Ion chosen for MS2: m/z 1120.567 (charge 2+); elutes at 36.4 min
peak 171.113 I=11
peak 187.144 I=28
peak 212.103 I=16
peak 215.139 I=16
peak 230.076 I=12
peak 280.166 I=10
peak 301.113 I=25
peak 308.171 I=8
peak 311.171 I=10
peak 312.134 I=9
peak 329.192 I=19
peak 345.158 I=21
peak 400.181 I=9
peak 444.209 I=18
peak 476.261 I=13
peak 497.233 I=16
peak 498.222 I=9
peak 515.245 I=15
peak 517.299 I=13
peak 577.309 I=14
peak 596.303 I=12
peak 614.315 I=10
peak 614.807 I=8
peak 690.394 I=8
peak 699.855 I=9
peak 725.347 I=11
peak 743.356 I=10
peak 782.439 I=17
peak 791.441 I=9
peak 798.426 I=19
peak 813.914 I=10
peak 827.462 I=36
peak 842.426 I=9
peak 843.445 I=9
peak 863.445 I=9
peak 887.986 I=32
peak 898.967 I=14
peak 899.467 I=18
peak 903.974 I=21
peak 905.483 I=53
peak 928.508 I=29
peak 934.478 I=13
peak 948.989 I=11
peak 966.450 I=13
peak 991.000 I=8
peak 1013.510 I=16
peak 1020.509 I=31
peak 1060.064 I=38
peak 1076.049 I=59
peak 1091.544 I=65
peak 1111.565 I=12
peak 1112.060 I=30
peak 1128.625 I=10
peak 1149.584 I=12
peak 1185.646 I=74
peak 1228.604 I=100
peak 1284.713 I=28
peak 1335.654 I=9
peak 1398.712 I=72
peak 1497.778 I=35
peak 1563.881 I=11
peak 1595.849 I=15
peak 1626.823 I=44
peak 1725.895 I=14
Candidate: TLNDAVEVK(+42.01)HADNTLTFGPR [0.90]
Molecular formula: C97H154N28O33
Monoisotopic mass: 2239.1233 Da
Explained intensity: 63%
Bond coverage: 15 of 19
Measured neutral mass: 2239.119 Da
Stretches of unproven order: T1-L2, N3-D4, G18-R20
Fragment matches: y11 (1228.604), y12 (1398.712), y10 (1091.544), y8 (905.483), y14 (1626.823), y13 (1497.778), y9 (1020.509), precursor-NH3++ (1112.060), a2 (187.144), internal NDA (301.113), y3 (329.192), b4 (444.209), y16++ isotope (899.467), b5-H2O (497.233), y18++ (1013.510), b2 (215.139), b5 (515.245), y5 (577.309), y15 (1725.895), y16++ (898.967), y4 (476.261), internal ND (230.076), b10 (1149.584), precursor-H2O++ (1111.565), b6-H2O (596.303), b13++ (725.347), internal AV (171.113), b3-H2O (311.171), b7 (743.356), y14++ (813.914), b6 (614.315), b12 (1335.654), y15++ (863.445), y12++ (699.855), y7 (791.441), b5-NH3 (498.222), b8 (842.426), internal NDAV (400.181), internal K(+42.01)H (308.171), y6 (690.394), y11++ (614.807)

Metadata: The protease here was trypsin. Fragmentation mode: HCD.